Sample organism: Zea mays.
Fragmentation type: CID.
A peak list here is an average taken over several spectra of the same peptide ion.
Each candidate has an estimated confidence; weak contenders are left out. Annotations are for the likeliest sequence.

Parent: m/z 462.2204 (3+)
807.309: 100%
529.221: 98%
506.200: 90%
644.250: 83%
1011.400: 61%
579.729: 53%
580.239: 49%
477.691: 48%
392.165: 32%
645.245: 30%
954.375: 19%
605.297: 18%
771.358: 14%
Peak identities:
mz,ion
392.165,y3
529.221,y4
644.250,y5
807.309,y6
954.375,y7
477.691,y7²⁺
1011.400,y8
506.200,y8²⁺
579.729,y9²⁺
580.239,y9²⁺+i
645.245,y5+i
Candidate: LLFGFYDHGC[Carbamidomethyl]R (confidence 99%)
Mods: carbamidomethylation on C10; Explained intensity: 95%; Bond coverage: 7 of 10; Stretches of unproven order: G9-R11